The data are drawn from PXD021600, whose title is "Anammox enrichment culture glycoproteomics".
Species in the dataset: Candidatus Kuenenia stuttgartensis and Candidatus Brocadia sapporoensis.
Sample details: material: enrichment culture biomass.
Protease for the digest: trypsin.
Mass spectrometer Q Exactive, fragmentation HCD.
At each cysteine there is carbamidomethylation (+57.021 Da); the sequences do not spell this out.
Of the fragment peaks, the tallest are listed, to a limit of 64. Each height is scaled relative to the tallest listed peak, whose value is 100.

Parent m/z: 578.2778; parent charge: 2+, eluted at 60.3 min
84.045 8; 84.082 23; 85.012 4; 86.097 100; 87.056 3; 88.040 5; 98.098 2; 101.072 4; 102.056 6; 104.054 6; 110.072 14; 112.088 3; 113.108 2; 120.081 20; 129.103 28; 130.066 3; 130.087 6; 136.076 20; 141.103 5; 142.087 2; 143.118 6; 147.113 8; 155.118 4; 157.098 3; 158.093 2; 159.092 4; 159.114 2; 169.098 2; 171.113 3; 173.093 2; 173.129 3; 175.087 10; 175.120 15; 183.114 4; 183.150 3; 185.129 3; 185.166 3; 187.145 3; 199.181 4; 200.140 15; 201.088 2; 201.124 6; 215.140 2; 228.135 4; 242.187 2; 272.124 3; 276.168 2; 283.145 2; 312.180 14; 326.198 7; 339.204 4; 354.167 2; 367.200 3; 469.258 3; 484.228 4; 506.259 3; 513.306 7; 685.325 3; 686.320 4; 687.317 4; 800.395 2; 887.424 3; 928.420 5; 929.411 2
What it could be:
1) NITNEDFFR, probability 0.80
Neutral mass: 1154.541 Da
Explained peaks: 84.045 is imm E-H2O, 86.097 is imm L/I, 87.056 is a1, 88.040 is imm D, 102.056 is imm E, 112.088 is imm R-NH3, 120.081 is imm F, 158.093 is y1-NH3, 175.120 is y1, 200.140 is a2, 228.135 is b2, 469.258 is y3, 928.420 is y7